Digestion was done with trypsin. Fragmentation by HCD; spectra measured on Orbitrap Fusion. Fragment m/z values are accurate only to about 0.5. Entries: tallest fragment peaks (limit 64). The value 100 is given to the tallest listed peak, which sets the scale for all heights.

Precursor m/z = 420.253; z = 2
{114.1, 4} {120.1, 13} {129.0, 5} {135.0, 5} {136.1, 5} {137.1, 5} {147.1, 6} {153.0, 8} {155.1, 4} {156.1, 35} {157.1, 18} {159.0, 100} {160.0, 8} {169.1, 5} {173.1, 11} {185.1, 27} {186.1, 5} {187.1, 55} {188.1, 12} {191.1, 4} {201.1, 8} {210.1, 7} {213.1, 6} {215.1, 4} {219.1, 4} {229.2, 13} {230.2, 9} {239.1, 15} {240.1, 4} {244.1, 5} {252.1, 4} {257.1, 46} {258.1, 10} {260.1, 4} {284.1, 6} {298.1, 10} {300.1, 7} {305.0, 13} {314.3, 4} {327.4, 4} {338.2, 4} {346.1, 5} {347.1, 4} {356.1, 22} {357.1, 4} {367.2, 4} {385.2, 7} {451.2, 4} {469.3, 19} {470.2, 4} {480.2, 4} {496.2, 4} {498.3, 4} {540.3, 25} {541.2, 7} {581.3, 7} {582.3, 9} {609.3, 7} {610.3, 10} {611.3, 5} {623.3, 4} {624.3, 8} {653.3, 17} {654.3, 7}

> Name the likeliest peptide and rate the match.
SVIAIVTH, 99%

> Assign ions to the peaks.
156.1 [y1] | 159.0 [a2] | 169.1 [b2-H2O] | 187.1 [b2] | 239.1 [y2-H2O] | 257.1 [y2] | 300.1 [b3] | 338.2 [y3-H2O] | 356.1 [y3] | 357.1 [y3 13C] | 451.2 [y4-H2O] | 469.3 [y4] | 470.2 [y4 13C] | 540.3 [y5] | 541.2 [y5 13C] | 653.3 [y6] | 654.3 [y6 13C]